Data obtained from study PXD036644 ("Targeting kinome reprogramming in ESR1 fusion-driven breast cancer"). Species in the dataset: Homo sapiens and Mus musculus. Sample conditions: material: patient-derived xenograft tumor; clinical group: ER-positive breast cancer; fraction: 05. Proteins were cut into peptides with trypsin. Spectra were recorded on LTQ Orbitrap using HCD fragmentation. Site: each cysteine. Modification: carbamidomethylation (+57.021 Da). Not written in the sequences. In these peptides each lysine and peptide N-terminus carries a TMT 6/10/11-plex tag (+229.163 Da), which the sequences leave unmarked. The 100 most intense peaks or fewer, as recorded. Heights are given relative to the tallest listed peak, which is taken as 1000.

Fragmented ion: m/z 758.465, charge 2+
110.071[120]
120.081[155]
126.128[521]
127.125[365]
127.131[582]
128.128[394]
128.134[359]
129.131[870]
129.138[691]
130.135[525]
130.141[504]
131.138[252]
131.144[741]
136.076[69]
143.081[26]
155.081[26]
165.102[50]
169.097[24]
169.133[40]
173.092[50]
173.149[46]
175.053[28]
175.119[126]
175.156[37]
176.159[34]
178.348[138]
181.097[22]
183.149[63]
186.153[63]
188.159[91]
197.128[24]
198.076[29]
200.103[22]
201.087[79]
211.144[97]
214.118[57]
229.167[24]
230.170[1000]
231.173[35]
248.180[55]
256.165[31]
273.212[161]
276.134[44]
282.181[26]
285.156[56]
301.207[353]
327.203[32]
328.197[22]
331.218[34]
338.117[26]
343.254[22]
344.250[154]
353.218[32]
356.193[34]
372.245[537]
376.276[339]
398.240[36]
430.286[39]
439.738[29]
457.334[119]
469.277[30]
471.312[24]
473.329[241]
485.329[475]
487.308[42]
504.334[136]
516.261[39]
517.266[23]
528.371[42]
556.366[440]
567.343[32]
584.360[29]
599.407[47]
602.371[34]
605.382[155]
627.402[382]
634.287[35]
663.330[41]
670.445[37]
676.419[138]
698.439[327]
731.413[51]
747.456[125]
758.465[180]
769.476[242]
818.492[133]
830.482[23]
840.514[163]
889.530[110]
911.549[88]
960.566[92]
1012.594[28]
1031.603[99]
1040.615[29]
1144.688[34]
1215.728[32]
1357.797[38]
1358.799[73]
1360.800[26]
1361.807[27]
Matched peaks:
  376.28 y1 +K
  504.33 y2 +Q
  605.38 y3 +T
  676.42 y4 +A
  747.46 y5 +A
  818.49 y6 +A
  889.53 y7 +A
  960.57 y8 +A
  1031.60 y9 +A
  1144.69 y10 +L
  1215.73 y11 +A
  301.21 b1 +A
  372.25 b2 +A
  485.33 b3 +L
  556.37 b4 +A
  627.40 b5 +A
  698.44 b6 +A
  769.48 b7 +A
  840.51 b8 +A
  911.55 b9 +A
  1012.59 b10 +T
  487.31 y2-NH3
  273.21 a1
  344.25 a2
  457.33 a3
  528.37 a4
  599.41 a5
  670.45 a6
  758.47 precursor++
  143.08 int. AA
  155.08 int. AT-H2O
  173.09 int. AT
  214.12 int. AAA
  256.17 int. ALA
  285.16 int. AAAA
  327.20 int. ALAA
  230.17 intact tag
  126.13 reporter ion
  127.13 reporter ion
  127.13 reporter ion
  128.13 reporter ion
  128.13 reporter ion
  129.13 reporter ion
  129.14 reporter ion
  130.14 reporter ion
  130.14 reporter ion
  131.14 reporter ion
  131.14 reporter ion
  231.17 intact tag isotope
Possible sequences:
1. AALAAAAAATQK (99%)
Monoisotopic mass: 1514.9186 Da; Neutral mass: 1514.915 Da; Peptide ends: one end was not made by the enzyme; Residues the ladder does not order: none